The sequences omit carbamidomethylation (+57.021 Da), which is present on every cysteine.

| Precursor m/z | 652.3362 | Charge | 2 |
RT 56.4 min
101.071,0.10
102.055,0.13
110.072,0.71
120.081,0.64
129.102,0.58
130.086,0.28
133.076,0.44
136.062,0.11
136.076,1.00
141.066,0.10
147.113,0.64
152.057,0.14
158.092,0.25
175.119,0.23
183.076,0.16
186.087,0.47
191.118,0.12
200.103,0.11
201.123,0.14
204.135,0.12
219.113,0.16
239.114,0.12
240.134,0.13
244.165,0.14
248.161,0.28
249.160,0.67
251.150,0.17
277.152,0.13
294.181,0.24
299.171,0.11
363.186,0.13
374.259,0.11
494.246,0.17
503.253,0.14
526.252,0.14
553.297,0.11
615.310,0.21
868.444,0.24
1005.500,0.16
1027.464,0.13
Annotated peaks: 110.072 is immonium H, 120.081 is immonium F, 129.102 is y(1)-H2O, 130.086 is y(1)-NH3, 147.113 is y(1), 158.092 is a(2), 186.087 is b(2), 191.118 is AF-CO internal, 201.123 is TV internal, 219.113 is AF internal, 239.114 is HT internal, 251.150 is LH internal, 277.152 is y(2)-NH3, 294.181 is y(2), 299.171 is b(3), 494.246 is y(9)-H2O++, 503.253 is y(9)++, 553.297 is y(5), 868.444 is y(8), 1005.500 is y(9)
Peptide: NALHTVDSTAFK
How sure: 99%
PTMs: none; Chemical formula: C57H90N16O19; Precursor mass error: +0.8 ppm; Matched intensity: 55%; Bonds covered: 6 of 11; Protein match: Golgin-84 (golg-5, P90970); Residues: 481-492; Protein's organism: Caenorhabditis elegans; Order not fixed by the main ion series: N1-A2, T5-D7, S8-A10

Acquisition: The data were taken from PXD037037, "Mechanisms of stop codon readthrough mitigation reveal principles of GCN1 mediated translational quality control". Species in the dataset: Caenorhabditis elegans and Homo sapiens. enzyme=trypsin. Acquired on Q Exactive HF with HCD.